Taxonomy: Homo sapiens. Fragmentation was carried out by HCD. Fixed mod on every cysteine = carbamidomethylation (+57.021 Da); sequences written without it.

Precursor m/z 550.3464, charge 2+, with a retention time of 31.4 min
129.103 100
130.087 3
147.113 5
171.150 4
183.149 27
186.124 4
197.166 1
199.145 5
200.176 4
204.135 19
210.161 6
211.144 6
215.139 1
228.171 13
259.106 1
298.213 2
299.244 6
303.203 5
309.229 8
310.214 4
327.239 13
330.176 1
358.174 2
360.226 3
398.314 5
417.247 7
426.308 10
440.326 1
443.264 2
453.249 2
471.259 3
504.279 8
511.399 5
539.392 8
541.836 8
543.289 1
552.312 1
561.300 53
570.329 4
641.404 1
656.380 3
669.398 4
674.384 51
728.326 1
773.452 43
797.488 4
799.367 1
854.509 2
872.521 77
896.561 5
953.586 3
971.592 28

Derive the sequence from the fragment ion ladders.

The precursor, m/z 550.3464 with charge state 2+, has neutral mass 1098.678 Da.

Here is the y series, read from the C-terminus and starting from water plus a proton (19.018):
y1 147.113: +128.095 = K
y2 204.135: +57.022 = G
y3 303.203: +99.068 = V
y4 360.226: +57.023 = G
y5 417.247: +57.021 = G
y6 504.279: +87.032 = S
y7 561.300: +57.021 = G
y8 674.384: +113.084 = L/I
y9 773.452: +99.068 = V
y10 872.521: +99.069 = V
y11 971.592: +99.071 = V
What remains between the final y ion and the whole peptide (MH+)? 128.09 = K

b-ion ladder, read starting at the N-terminus, from a single proton (1.007):
b2 228.171: +227.164 = tentatively K + V, order unknown
b3 327.239: +99.068 = V
b4 426.308: +99.069 = V
b5 539.392: +113.084 = L/I
b(n) 797.488: +258.096 = perhaps E + E
b(n) 896.561: +99.073 = V
b(n) 953.586: +57.025 = G
Step from the final b ion to the whole peptide (MH+ - H2O): 128.09 = K

Peptide matched to the spectrum: KVVVLGSGGVGK, computed mass 1098.676 Da. Telling L from I takes more than these masses.

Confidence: 99%
Ions assigned: 129.103 y1-H2O | 130.087 y1-NH3 | 147.113 y1 | 171.150 int VV-CO | 186.124 y2-H2O | 199.145 int VV | 200.176 a2 | 204.135 y2 | 210.161 b2-H2O | 211.144 b2-NH3 | 228.171 b2 | 259.106 int GSGG | 298.213 int VVV | 299.244 a3 | 303.203 y3 | 309.229 b3-H2O | 310.214 b3-NH3 | 327.239 b3 | 360.226 y4 | 398.314 a4 | 417.247 y5 | 426.308 b4 | 504.279 y6 | 511.399 a5 | 539.392 b5 | 541.836 precursor-NH3^2 | 543.289 y7-H2O | 561.300 y7 | 656.380 y8-H2O | 674.384 y8 | 773.452 y9 | 797.488 b9 | 854.509 y10-H2O | 872.521 y10 | 896.561 b10 | 953.586 b11 | 971.592 y11